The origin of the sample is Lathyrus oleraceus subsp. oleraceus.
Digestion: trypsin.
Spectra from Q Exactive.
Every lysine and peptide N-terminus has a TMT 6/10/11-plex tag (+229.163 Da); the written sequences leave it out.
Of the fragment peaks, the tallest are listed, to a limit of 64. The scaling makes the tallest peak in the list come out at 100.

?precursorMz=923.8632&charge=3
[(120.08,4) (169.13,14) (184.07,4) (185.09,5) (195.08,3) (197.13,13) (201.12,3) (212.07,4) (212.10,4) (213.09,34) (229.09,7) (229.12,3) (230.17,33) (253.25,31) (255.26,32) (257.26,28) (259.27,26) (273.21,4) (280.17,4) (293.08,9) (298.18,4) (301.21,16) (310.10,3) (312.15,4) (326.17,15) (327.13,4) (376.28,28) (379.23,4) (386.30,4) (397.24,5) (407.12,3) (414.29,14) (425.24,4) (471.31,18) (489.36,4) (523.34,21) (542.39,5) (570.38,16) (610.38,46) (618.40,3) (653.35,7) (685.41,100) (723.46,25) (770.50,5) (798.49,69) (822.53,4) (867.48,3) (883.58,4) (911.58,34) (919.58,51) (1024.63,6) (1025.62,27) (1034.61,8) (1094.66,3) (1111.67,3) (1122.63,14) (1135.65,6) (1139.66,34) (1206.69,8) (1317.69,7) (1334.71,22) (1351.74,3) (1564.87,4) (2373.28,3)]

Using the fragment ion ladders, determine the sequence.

Neutral mass 2768.568 Da (precursor m/z 923.8632, 3+).

y ladder from the C-terminus, baseline water + proton = 19.018:
y1 376.28: +357.26 = K(+229.16)
y2 523.34: +147.06 = F
y3 610.38: +87.04 = S
y4 723.46: +113.08 = L/I
y5 822.53: +99.07 = V
y6 919.58: +97.05 = P
y7 1034.61: +115.03 = D
y8 1135.65: +101.04 = T
y9 1206.69: +71.04 = A
What is left from the last y ion to MH+: 1562.89 = a gap (residues unknown)

In the b series, reading runs from the N-terminus and begins at a proton (1.007):
b1 301.21: +300.20 = A with the terminal +229.16
b2 414.29: +113.08 = L/I
b3 471.31: +57.02 = G
b4 570.38: +99.07 = V
b5 685.41: +115.03 = D
b6 798.49: +113.08 = L/I
b7 911.58: +113.09 = L/I
b8 1025.62: +114.04 = N
b9 1139.66: +114.04 = N
b11 1351.74: +212.08 = a gap that fits D + P (order open)

Joining the ladders at b 1351.74 and y 1206.69: 212.15 = a gap that fits L/I + V (order open)

These singly charged ions give only part of the sequence: ALGVDLLNN<gap 212.08><gap 212.15>ATDPVLSFK. Any L could be I.

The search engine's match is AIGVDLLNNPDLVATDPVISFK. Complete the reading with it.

Gap 212.08 -> PD (212.080)
Gap 212.15 -> LV (212.152)
Calculated mass 2768.573 Da; observed 2768.568 Da.

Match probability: 99%
Labelled peaks:
685.41: b5
798.49: b6
919.58: y6
610.38: y3
213.09: internal-PD
911.58: b7
1139.66: b9
230.17: intact tag
376.28: y1
1025.62: b8
723.46: y4
1334.71: b11-17
523.34: y2
471.31: b3
570.38: b4
301.21: b1
326.17: internal-PDL
414.29: b2
1122.63: b9-17
169.13: internal-PV-28
197.13: internal-PV
1206.69: y9
1034.61: y7
229.09: internal-NN
1135.65: y8
542.39: a4
185.09: internal-PD-28
770.50: a6
397.24: internal-PVIS
822.53: y5
120.08: immonium F
883.58: a7
327.13: internal-NPD
212.10: internal-NP
273.21: a1
312.15: internal-DPV
386.30: a2
425.24: internal-PDLV
1351.74: b11
201.12: internal-IS
229.12: internal-DL
1111.67: a9